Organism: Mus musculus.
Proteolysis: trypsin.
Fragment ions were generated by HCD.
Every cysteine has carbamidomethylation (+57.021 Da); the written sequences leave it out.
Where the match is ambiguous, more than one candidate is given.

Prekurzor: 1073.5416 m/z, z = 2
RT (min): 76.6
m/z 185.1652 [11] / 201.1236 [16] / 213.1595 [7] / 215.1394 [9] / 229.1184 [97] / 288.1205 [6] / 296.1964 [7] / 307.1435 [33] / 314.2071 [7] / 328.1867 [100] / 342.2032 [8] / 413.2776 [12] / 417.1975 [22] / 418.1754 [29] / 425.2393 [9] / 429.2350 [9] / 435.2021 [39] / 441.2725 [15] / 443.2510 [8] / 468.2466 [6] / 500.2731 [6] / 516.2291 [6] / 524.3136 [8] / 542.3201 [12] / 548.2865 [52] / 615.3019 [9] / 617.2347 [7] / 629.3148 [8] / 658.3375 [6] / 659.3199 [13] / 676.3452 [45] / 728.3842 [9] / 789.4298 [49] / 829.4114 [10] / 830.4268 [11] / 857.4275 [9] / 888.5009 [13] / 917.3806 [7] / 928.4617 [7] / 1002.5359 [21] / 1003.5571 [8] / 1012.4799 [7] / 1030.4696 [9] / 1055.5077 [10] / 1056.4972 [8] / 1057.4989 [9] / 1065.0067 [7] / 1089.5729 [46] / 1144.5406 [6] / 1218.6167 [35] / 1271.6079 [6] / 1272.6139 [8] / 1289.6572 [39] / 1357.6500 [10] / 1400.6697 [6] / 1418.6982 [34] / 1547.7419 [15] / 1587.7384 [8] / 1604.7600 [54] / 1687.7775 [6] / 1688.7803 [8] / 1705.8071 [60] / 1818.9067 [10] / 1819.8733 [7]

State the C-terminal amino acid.
Lysine [K].

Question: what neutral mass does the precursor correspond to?
Taking the proton mass 1.00728 off the m/z and then multiplying by 2 gives 2145.069 Da.

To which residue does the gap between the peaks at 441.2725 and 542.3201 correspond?
For a gap of 101.0476, the match is threonine (T), with residue mass 101.0477.

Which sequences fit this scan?
VEVITGEEAESNVLQIQCK
Chance of being right: 99%
Other contenders: none

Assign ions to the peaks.
mz,ion
185.1652,internal VI-CO
201.1236,a2
213.1595,internal VI
215.1394,internal IT
229.1184,b2
288.1205,internal TGE
296.1964,internal VIT-H2O
307.1435,y2
314.2071,internal VIT
328.1867,b3
342.2032,internal EVI
413.2776,a4
418.1754,y3-NH3
435.2021,y3
441.2725,b4
443.2510,internal EVIT
524.3136,b5-H2O
542.3201,b5
548.2865,y4
659.3199,y5-NH3
676.3452,y5
728.3842,b7
789.4298,y6
857.4275,b8
888.5009,y7
928.4617,b9
1002.5359,y8
1057.4989,b10
1089.5729,y9
1144.5406,b11
1218.6167,y10
1289.6572,y11
1357.6500,b13
1418.6982,y12
1547.7419,y13
1587.7384,y14-NH3
1604.7600,y14
1688.7803,y15-NH3
1705.8071,y15
1818.9067,y16

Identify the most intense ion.
For m/z 328.1867, the assignment is b3: the first 3 residues (VEV), charge 1+.

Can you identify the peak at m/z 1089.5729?
The ion at m/z 1089.5729 is y9, corresponding to the last 9 residues (SNVLQIQCK), charge 1+.